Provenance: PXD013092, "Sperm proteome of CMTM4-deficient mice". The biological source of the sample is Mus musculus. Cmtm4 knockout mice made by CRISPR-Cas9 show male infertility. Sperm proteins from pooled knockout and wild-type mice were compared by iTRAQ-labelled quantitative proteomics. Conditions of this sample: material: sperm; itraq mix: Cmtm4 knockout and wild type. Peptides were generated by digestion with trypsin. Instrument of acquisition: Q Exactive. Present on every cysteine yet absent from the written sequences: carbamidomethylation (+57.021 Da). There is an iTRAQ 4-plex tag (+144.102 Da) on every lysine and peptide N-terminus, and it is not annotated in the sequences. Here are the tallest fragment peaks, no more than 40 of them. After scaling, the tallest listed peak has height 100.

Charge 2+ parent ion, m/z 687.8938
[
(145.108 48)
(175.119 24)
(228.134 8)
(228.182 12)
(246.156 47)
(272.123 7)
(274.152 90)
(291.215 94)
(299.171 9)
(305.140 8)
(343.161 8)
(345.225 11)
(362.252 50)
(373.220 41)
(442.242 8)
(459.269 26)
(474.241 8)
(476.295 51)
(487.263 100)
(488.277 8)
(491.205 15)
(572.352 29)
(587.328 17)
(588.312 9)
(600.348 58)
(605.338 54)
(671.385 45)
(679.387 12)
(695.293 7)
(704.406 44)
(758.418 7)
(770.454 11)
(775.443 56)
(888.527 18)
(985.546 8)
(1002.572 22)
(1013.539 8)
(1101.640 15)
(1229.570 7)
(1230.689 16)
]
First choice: EVNLAVENAK
How sure: 99%
Other contenders: n/a
PTMs: only the fixed ones
Chemical formula: C54[13C]6H103N15[15N]2O19
Monoisotopic mass: 1373.7758 Da
Explained intensity: 89%
Backbone bonds with an ion: 9 of 9
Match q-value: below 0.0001
Protein match: 4-trimethylaminobutyraldehyde dehydrogenase (Aldh9a1, Q9JLJ2)
Observed mass: 1373.773 Da
Order not shown by the fragments: none
Peak identities:
y1 291.215
y2 362.252
y3 476.295
y4 605.338
y5 704.406
y6 775.443
y7 888.527
y8 1002.572
y9 1101.640
b1 274.152
b2 373.220
b3 487.263
b4 600.348
b5 671.385
b6 770.454
b8 1013.539
y4-18 587.328
y4-17 588.312
y6-17 758.418
y8-17 985.546
a1 246.156
a2 345.225
a3 459.269
a4 572.352
precursor-17^2+ 679.387
internal NL 228.134
internal NLA 299.171
internal VEN 343.161
whole tag 145.108